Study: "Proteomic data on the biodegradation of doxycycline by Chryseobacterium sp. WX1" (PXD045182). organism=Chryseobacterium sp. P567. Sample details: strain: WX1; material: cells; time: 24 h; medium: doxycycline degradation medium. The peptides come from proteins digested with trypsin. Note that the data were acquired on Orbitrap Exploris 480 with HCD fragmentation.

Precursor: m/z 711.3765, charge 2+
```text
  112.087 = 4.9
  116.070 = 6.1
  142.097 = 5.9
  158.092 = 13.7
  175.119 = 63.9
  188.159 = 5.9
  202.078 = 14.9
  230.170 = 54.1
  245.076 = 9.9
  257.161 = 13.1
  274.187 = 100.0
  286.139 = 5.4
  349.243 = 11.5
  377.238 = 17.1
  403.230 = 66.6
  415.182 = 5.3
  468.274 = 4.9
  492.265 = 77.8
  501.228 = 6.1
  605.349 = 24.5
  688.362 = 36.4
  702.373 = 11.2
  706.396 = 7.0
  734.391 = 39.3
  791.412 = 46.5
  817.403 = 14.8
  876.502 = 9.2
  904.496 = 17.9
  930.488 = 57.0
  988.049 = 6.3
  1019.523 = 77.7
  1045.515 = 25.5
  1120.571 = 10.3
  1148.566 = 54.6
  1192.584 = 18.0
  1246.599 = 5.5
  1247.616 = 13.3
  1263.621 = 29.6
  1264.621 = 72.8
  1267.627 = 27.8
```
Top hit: [+229.1629]-FDIEGIDEVR (near certain, 99%)
Modified residues: a TMT 6/10/11-plex tag on the N-terminus | Precursor error: -1.2 ppm | Matched intensity: 81% | Bond coverage: 9 of 9 | Observed mass: 1420.738 Da
Identified fragments: imm(R-NH3) 112.09, y1-NH3+ 158.09, y1+ 175.12, intact tag 230.17, internal-DE 245.08, y2-NH3+ 257.16, y2+ 274.19, internal-GID 286.14, a1+ 349.24, b1+ 377.24, y3+ 403.23, internal-DIEG 415.18, b2+ 492.27, y4-NH3+ 501.23, b3+ 605.35, y6+ 688.36, precursor-H2O++ 702.37, a4+ 706.40, b4+ 734.39, b5+ 791.41, y7+ 817.40, a6+ 876.50, b6+ 904.50, y8+ 930.49, b7+ 1019.52, y9+ 1045.52, a8+ 1120.57, b8+ 1148.57